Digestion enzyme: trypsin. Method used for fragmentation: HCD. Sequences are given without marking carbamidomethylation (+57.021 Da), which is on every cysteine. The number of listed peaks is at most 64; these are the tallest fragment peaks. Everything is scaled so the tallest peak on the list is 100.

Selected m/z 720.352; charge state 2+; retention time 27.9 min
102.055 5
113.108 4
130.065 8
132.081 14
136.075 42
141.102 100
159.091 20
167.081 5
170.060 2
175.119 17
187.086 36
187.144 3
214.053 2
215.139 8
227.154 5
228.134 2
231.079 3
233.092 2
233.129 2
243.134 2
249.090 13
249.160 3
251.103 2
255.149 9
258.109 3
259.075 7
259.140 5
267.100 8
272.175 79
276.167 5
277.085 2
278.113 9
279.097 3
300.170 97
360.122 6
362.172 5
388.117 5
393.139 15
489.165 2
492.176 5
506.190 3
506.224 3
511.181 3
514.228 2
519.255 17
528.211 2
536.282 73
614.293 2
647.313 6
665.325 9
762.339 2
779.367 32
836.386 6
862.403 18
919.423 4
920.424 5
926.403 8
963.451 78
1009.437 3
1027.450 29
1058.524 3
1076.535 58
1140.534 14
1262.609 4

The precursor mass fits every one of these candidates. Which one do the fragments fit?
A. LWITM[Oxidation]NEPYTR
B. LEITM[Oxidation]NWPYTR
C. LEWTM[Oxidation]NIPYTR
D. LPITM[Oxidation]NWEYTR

A
b and y ion matches: 10 for A, 4 for B, 4 for C and 2 for D.

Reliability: high
Labelled peaks: immonium E 102.055, immonium Y 136.075, immonium W 159.091, y1 175.119, internal-IT-28 187.144, internal-IT 215.139, internal-TM[Oxidation]-18 231.079, internal-TM[Oxidation] 249.090, y2-17 259.140, a2 272.175, y2 276.167, b2 300.170, internal-ITM[Oxidation] 362.172, internal-TM[Oxidation]NE 492.176, y8^2+ 514.228, y4-17 519.255, y4 536.282, y5-18 647.313, y5 665.325, y6-17 762.339, y6 779.367, y7-64 862.403, y7 926.403, y8-64 963.451, y8-18 1009.437, y8 1027.450, y9-64 1076.535, y9 1140.534, y10-64 1262.609